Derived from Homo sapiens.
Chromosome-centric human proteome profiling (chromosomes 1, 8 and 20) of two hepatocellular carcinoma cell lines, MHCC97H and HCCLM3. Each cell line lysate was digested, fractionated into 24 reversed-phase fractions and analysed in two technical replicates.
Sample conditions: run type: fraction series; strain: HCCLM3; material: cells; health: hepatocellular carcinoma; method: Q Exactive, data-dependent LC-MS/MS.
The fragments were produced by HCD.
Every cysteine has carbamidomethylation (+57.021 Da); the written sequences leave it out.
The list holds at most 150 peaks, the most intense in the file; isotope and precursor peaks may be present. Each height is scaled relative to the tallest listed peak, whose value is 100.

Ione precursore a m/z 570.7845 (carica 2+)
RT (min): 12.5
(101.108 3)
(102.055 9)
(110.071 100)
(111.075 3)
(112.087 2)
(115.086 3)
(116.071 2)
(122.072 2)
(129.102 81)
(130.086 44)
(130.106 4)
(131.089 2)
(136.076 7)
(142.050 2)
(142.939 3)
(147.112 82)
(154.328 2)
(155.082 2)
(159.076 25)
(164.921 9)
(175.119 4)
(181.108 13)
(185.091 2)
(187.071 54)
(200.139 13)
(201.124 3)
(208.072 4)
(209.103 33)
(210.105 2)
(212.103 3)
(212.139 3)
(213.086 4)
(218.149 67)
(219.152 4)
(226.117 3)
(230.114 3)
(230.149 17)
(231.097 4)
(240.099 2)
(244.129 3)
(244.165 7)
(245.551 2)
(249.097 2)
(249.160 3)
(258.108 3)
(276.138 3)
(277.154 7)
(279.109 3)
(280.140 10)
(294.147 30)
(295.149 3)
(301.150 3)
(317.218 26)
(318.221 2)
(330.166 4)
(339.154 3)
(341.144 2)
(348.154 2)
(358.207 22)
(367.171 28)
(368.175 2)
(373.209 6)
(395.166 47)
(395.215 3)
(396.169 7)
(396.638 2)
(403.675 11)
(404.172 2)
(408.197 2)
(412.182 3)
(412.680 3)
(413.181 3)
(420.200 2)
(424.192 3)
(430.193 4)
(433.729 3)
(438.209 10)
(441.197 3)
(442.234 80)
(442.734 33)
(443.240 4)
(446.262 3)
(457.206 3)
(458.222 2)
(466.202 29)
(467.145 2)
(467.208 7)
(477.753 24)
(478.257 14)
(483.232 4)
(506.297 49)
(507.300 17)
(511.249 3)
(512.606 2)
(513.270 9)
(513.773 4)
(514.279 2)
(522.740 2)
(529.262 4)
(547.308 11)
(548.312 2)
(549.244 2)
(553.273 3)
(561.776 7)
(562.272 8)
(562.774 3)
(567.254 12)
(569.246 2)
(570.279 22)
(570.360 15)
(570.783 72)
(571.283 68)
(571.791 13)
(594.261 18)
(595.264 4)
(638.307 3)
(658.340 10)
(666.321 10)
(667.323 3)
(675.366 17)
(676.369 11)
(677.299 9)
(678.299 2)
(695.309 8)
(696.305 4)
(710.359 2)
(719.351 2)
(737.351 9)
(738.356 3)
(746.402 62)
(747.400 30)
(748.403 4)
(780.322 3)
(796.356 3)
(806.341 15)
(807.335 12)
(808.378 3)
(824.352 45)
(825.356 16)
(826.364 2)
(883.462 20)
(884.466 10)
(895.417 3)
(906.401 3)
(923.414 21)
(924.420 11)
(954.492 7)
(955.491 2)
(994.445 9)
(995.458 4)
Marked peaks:
ion	m/z
y1	147.112
y2	218.149
y3	317.218
y4	446.262
y5	547.308
y6	675.366
y7	746.402
y8	883.462
y8²⁺	442.234
y9	954.492
y9²⁺	477.753
y10²⁺	513.270
b2	187.071
b3	258.108
b4	395.166
b5	466.202
b6	594.261
b7	695.309
b7²⁺	348.154
b8	824.352
b8²⁺	412.680
b9	923.414
y1-H2O	129.102
y1-NH3	130.086
y2-H2O	200.139
y2-NH3	201.124
y6-NH3	658.340
b3-H2O	240.099
b7-H2O	677.299
b7-H2O²⁺	339.154
b8-H2O	806.341
b8-H2O²⁺	403.675
b9-NH3	906.401
a2	159.076
a3	230.114
a4	367.171
a5	438.209
a8	796.356
parent-H2O²⁺	561.776
parent-NH3²⁺	562.272
parent²⁺	570.783
internal AH-CO	181.108
internal AH	209.103
internal TE-H2O	213.086
internal TE	231.097
internal AAH	280.140
internal AQT	301.150
internal TEV	330.166
internal AHAQ	408.197
internal AQTE	430.193
internal QTEV	458.222
immonium K	101.108
immonium E	102.055
immonium H	110.071
immonium H M+1	111.075
y1-H2O M+1	130.106
y1-NH3 M+1	131.089
internal AH M+1	210.105
y2 M+1	219.152
y3 M+1	318.221
a4 M+1	368.175
b4 M+1	396.169
b8²⁺ M+1	413.181
y8²⁺ M+1	442.734
y8²⁺ M+2	443.240
b5 M+1	467.208
y9²⁺ M+1	478.257
y10²⁺ M+1	513.773
y10²⁺ M+2	514.279
y5 M+1	548.312
parent-NH3²⁺ M+1	562.774
parent²⁺ M+1	571.283
b6 M+1	595.264
y6 M+1	676.369
b7-H2O M+1	678.299
y7 M+1	747.400
y7 M+2	748.403
b8 M+1	825.356
b8 M+2	826.364
y8 M+1	884.466
b9 M+1	924.420
y9 M+1	955.491
Peptide: DAAHAQTEVAK, 99%
Mods: none; Elemental formula: C47H77N15O18; Monoisotopic mass: 1139.5571 Da; Error: -2.3 ppm; Explained intensity: 78%; Bonds covered: 10 of 10; Species: Homo sapiens; Order not shown by the fragments: none